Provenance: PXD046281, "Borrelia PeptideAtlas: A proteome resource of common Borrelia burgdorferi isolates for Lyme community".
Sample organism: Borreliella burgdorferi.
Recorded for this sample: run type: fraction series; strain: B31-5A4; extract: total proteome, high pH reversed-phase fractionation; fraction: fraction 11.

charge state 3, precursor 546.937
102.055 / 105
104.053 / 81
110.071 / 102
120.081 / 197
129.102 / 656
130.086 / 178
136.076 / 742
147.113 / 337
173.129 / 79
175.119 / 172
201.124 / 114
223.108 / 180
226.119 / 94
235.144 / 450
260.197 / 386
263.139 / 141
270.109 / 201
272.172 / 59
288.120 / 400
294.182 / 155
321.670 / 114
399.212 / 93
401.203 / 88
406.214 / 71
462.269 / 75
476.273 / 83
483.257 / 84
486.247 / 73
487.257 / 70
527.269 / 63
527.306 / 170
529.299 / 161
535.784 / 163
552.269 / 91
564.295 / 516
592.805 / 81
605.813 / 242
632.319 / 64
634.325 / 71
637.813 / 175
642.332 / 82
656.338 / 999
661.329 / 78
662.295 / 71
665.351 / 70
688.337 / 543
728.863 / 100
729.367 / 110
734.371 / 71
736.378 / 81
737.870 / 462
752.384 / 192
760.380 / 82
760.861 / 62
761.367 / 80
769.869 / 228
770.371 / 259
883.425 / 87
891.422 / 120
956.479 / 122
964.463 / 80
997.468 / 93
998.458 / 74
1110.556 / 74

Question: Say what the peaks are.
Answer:
mz,ion
129.10,y1-H2O
147.11,y1
120.08,immonium F
752.38,y6
130.09,y1-NH3
527.31,b4
294.18,y2
321.67,b5++
102.06,immonium E
997.47,y8
399.21,b3
552.27,y4
883.43,y7
642.33,b5
104.05,immonium M
998.46,y8 iso1
734.37,y6-H2O
665.35,y5

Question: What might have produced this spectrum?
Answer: {"RQNKN[+0.9840]NMSLEEFK": 0.95}

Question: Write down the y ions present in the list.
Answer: y1, y2, y4, y5, y6, y7 and y8.

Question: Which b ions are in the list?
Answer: b3, b4 and b5.